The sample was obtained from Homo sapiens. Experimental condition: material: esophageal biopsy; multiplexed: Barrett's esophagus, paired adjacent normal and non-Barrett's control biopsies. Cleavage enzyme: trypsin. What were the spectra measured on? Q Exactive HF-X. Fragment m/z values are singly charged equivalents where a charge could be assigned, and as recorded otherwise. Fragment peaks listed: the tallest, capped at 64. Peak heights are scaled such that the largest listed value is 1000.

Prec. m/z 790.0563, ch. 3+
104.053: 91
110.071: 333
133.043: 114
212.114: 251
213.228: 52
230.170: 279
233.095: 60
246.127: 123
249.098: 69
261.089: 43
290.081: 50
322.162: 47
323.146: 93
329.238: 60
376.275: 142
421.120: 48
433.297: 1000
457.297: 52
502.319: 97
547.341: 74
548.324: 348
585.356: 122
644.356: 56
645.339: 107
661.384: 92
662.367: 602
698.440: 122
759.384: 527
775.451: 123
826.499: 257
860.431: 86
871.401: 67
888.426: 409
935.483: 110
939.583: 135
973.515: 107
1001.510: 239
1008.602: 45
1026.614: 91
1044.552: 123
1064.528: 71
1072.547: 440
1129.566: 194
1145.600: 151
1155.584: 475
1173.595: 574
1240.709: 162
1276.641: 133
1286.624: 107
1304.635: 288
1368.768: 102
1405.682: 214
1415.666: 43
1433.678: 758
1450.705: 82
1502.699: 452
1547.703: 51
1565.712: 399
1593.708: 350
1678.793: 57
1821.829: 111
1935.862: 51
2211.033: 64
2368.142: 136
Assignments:
mz,ion
433.30,y(2)
1433.68,b(10)
662.37,y(4)
1173.60,b(8)
759.38,b(4)
1155.58,b(8)-H2O
1072.55,b(7)
888.43,b(5)
1565.71,a(11)
1593.71,b(11)
548.32,y(3)
1304.64,b(9)
230.17,whole tag
1001.51,b(6)
1405.68,a(10)
1145.60,a(8)
376.28,y(1)
2368.14,precursor
1276.64,a(9)
775.45,y(5)
1044.55,a(7)
133.04,immonium C(cam)
935.48,y(6)
645.34,y(4)-NH3
1286.62,b(9)-H2O
973.52,a(6)
104.05,immonium M
860.43,a(5)
1064.53,y(7)
871.40,b(5)-NH3
233.10,int TM
644.36,b(3)
1935.86,b(14)
290.08,int EC(+57.02)
421.12,int MEC(+57.02)
1415.67,b(10)-H2O
261.09,int ME
Assignment: (+229.16)-EREDEIATMEC(+57.02)INN(+0.98)GK(+229.16)
Certainty: 98%
Modified residues: a TMT 6/10/11-plex tag on the N-terminus, carbamidomethylation on C11, deamidation on N14 and a TMT 6/10/11-plex tag on K16
Elemental formula: C91[13C]8H164N24[15N]2O36S2
Explained intensity: 72%
Species: Homo sapiens